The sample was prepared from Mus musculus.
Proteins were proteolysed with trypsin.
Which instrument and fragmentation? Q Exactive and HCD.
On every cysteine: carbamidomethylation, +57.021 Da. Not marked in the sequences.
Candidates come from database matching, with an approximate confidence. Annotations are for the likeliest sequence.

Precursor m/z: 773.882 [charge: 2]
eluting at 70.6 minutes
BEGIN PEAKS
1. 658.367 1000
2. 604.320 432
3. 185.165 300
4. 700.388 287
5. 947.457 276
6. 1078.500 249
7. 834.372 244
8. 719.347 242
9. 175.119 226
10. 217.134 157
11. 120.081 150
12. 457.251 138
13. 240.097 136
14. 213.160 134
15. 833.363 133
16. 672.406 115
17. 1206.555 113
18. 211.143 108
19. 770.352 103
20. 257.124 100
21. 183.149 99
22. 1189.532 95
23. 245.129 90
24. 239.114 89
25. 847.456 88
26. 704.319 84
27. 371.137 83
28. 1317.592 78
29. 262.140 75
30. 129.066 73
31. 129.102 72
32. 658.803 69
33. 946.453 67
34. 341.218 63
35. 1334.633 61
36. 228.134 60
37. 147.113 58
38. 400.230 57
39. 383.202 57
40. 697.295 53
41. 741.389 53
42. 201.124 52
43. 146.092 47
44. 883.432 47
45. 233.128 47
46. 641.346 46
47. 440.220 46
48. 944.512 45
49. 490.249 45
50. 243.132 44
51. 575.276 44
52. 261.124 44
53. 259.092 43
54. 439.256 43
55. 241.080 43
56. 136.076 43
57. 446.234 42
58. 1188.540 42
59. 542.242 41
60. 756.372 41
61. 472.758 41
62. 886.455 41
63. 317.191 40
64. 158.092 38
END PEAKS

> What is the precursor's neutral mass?
It comes to 1545.749 Da, via (m/z − 1.00728) × 2.

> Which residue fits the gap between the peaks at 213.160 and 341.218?
The separation is 128.058, consistent with glutamine (Q) at residue mass 128.059.

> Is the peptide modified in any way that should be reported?
No, none.

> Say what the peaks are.
175.119,y1
400.230,y3
457.251,y4
604.320,y5
719.347,y6
834.372,y7
947.457,y8
1078.500,y9
1206.555,y10
213.160,b2
341.218,b3
158.092,y1-NH3
383.202,y3-NH3
440.220,y4-NH3
1188.540,y10-H2O
1189.532,y10-NH3
1317.592,y11-NH3
658.803,y11-H2O(2+)
185.165,a2
228.134,internal VQ
245.129,internal ML
257.124,internal QQ
120.081,immonium F

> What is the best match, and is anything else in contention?
LVQQMLDDFGPQR
Confidence in the match: 0.90
Alternative assignments: none in contention

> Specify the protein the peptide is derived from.
Uroporphyrinogen decarboxylase (Urod, P70697), residues 320 to 332.

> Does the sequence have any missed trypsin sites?
No.

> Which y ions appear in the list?
y1, y3, y4, y5, y6, y7, y8, y9 and y10.

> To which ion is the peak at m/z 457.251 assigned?
The ion y4 gives the peak at m/z 457.251; it corresponds to the last 4 residues (GPQR), charge 1+.